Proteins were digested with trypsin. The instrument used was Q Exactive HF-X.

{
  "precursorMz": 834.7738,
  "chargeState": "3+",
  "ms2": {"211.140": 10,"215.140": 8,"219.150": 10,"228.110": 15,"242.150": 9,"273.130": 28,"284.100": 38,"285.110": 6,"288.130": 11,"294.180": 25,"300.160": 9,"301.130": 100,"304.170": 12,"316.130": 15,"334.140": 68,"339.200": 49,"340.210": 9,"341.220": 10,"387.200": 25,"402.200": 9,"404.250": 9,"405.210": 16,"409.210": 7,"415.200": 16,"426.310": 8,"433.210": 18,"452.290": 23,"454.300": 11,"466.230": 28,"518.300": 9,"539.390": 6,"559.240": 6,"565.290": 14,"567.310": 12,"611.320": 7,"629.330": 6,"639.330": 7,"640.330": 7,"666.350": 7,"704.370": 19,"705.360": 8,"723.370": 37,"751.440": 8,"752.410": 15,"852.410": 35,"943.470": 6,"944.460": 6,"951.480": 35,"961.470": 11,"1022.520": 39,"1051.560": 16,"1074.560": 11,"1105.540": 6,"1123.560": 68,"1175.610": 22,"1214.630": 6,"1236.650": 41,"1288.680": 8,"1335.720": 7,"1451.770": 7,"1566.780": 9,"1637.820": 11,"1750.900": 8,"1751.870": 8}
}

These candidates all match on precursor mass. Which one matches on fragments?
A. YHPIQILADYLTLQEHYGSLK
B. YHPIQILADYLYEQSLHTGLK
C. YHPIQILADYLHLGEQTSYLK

Choose A, YHPIQILADYLTLQEHYGSLK. Series b and y, matched ions: 16 for A, 11 for B and 11 for C.

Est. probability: 0.99
Peak assignments: 404.25 [y4]; 567.31 [y5]; 704.37 [y6]; 961.47 [y8]; 1074.56 [y9]; 1175.61 [y10]; 1288.68 [y11]; 1451.77 [y12]; 1566.78 [y13]; 1637.82 [y14]; 1750.90 [y15]; 301.13 [b2]; 639.33 [b5]; 752.41 [b6]; 1051.56 [b9]; 1214.63 [b10]; 943.47 [y8-H2O]; 944.46 [y8-NH3]; 273.13 [a2]; 452.29 [int. PIQI]